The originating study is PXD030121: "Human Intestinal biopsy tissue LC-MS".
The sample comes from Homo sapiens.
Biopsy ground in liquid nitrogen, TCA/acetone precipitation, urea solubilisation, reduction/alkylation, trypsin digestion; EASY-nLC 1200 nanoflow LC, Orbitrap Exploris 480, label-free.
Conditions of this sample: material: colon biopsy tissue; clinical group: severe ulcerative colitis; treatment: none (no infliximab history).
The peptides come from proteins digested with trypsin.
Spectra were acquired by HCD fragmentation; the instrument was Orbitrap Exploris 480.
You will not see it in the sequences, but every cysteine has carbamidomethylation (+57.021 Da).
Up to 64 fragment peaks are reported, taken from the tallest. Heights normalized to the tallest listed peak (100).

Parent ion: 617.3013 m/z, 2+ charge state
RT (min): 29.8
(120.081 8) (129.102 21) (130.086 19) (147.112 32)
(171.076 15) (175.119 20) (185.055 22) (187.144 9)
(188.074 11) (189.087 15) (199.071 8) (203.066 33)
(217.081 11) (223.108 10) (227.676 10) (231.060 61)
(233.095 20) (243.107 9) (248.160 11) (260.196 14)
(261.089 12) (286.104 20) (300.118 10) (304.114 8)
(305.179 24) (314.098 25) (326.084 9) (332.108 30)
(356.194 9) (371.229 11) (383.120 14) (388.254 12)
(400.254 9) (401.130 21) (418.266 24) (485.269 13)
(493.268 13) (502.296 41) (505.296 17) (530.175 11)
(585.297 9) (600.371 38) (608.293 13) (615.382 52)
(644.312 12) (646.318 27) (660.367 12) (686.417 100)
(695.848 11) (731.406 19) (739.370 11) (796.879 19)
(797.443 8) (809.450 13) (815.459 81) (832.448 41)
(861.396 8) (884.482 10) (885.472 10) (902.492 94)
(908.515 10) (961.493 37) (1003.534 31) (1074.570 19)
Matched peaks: 147.112 is y1 +K, 260.196 is y2 +L, 388.254 is y3 +Q, 502.296 is y4 +N, 615.382 is y5 +L, 686.417 is y6 +A, 815.459 is y7 +E, 902.492 is y8 +S, 1003.534 is y9 +T, 231.060 is b2 +DD, 332.108 is b3 +T, 129.102 is y1-H2O, 130.086 is y1-NH3, 371.229 is y3-NH3, 485.269 is y4-NH3, 797.443 is y7-H2O, 884.482 is y8-H2O, 885.472 is y8-NH3, 493.268 is y9-H2O++, 314.098 is b3-H2O, 401.130 is b4-H2O, 530.175 is b5-H2O, 203.066 is a2, 304.114 is a3, 608.293 is parent-H2O++, 171.076 is internal TS-H2O, 189.087 is internal TS, 199.071 is internal DT-H2O, 217.081 is internal DT, 243.107 is internal NQ, 356.194 is internal LNQ
Peptide call: DDTSEALNQLK
P(correct): 99%
Modifications: none
Elemental formula: C50H84N14O22
Calculated mass: 1232.5885 Da
Share of listed intensity explained: 60%
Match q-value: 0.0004
Species: Homo sapiens
Cleavage: one end was not made by the enzyme
Residues the ladder does not order: none